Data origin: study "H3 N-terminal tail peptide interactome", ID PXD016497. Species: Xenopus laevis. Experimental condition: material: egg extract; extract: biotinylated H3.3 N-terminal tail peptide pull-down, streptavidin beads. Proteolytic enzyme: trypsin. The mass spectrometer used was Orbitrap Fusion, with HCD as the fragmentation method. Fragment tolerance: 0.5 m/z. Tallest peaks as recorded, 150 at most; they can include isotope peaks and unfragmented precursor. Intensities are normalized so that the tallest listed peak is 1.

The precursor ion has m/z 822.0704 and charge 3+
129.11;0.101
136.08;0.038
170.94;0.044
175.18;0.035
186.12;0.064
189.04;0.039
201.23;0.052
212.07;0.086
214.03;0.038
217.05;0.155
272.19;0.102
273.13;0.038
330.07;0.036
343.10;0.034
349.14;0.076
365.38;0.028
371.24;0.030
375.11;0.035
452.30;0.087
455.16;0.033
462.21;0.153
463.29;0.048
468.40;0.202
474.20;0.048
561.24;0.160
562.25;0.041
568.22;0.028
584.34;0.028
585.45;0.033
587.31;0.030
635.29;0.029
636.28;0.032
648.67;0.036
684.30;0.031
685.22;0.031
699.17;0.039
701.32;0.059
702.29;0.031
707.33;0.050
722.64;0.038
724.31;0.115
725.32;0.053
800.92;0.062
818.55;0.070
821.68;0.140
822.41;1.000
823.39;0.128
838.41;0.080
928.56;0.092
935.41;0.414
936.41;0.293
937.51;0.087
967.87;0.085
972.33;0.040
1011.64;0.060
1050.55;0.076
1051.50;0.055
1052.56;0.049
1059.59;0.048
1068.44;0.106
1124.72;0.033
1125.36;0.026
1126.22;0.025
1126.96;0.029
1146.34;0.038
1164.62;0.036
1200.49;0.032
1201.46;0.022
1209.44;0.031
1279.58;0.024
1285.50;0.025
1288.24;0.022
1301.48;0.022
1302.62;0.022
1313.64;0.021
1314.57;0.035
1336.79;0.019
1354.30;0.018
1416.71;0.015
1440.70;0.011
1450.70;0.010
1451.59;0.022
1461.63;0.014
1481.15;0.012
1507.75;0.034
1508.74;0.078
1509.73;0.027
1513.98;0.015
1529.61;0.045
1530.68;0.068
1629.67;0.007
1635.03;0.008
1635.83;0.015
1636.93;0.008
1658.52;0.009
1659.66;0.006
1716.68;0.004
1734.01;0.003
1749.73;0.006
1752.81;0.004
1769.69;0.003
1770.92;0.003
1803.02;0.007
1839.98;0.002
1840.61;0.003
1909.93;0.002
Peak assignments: 136.08 is immonium Y, 189.04 is a_2, 217.05 is b_2, 330.07 is b_3, 349.14 is y_3, 462.21 is y_4, 463.29 is y_4 13C, 468.40 is y_8^2, 561.24 is y_5, 562.25 is y_5 13C, 707.33 is y_6-NH3, 724.31 is y_6, 725.32 is y_6 13C, 818.55 is y_15^2, 838.41 is y_7, 935.41 is y_8, 936.41 is y_8 13C, 967.87 is y_18^2, 1050.55 is y_9, 1051.50 is y_9 13C, 1068.44 is y_20^2, 1124.72 is y_21^2, 1301.48 is b_13, 1302.62 is b_13 13C, 1450.70 is y_13, 1507.75 is y_14, 1529.61 is b_15, 1635.83 is y_15, 1636.93 is y_15 13C
Sequence: TDINSANLKGGDDLDPNYVLSSR
Match confidence: 99%
Theoretical neutral mass: 2463.1878 Da; Intensity explained: 40%; Cleavages seen: 14 of 22; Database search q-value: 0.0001